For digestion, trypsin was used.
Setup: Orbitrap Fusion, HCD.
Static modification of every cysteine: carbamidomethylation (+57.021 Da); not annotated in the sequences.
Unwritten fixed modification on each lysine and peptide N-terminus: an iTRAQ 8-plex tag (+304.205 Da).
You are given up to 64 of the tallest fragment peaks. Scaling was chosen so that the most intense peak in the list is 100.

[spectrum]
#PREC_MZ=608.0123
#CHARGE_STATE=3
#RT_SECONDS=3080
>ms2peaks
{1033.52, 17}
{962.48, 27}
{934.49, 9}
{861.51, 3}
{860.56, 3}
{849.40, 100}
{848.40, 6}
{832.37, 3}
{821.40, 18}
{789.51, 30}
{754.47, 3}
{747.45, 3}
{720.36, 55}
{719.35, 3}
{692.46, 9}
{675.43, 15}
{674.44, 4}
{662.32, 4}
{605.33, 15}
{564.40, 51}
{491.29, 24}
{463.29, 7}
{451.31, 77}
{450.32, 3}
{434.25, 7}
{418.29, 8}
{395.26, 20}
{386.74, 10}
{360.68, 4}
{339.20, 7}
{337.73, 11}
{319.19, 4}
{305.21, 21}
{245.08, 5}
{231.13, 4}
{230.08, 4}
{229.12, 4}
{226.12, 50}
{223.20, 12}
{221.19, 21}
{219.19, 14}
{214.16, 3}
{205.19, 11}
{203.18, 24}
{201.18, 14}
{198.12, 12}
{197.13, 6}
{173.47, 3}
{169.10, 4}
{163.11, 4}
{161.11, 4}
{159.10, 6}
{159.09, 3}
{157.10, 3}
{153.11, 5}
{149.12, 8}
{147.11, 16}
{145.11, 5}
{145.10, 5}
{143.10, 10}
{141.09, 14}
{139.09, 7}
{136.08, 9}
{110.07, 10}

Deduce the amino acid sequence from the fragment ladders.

The 3+ precursor ion, m/z 608.0123, has neutral mass 1821.015 Da.

y series from the C-terminal end, starting value H2O + H+ (19.018):
y1 451.31: +432.29 = K(+304.21)
y2 564.40: +113.09 = L/I
y3 692.46: +128.06 = Q
y4 789.51: +97.05 = P
How far from the last y ion to MH+? 1032.51 = residues not identified by this step

b series, read from the N-terminus, starting from a proton (1.007):
b1 491.29: +490.28 = W with the terminal +304.21
b2 605.33: +114.04 = N
b3 720.36: +115.03 = D
b4 849.40: +129.04 = E
b5 962.48: +113.08 = L/I
b6 1033.52: +71.04 = A

The match is the peptide WNDEIAPQIK. Its calculated mass is 1821.025 Da. The masses do not tell L from I, so that choice is not read from the ladders.

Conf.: almost certain
Fragment assignments:
159.09 imm(W)
169.10 int(AP)
198.12 int(PQ-CO)
226.12 int(PQ)
230.08 int(ND)
245.08 int(DE)
339.20 int(PQI)
386.74 y4-NH3²⁺
395.26 y4²⁺
451.31 y1
463.29 a1
491.29 b1
564.40 y2
605.33 b2
674.44 y3-H2O
675.43 y3-NH3
692.46 y3
720.36 b3
789.51 y4
821.40 a4
832.37 b4-NH3
849.40 b4
934.49 a5
962.48 b5
1033.52 b6